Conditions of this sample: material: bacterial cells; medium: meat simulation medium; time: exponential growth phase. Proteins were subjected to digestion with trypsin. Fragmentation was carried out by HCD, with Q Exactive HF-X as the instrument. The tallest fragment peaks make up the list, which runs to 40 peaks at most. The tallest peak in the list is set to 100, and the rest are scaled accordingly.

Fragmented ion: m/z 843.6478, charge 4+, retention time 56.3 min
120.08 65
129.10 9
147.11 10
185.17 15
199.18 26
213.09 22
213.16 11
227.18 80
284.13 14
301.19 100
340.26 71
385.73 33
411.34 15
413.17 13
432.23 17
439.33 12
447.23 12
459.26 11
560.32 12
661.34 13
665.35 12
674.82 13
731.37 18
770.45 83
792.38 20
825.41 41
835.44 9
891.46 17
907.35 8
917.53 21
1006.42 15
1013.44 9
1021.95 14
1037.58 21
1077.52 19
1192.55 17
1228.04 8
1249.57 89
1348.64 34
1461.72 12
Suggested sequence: C[+57.0215]M[+15.9949]DHYLAVEEKPDFGFSPDAEFPIINGEK
P(correct): 90%
Error: +13.6 ppm
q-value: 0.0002
Protein's organism: Carnobacterium maltaromaticum
Measured neutral mass: 3370.562 Da
Peak assignments: y(7) 770.45, immonium F 120.08, y(7)(2+) 385.73, y(8) 917.53, b(8) 1006.42, b(17)(2+) 1021.95, PDA internal 284.13, PDAE internal 413.17, y(5) 560.32, y(12)(2+) 665.35, y(4) 447.23, y(8)(2+) 459.26, y(1) 147.11, b(17)-NH3(2+) 1013.44, y(1)-H2O 129.10, b(7) 907.35, b(21)(2+) 1228.04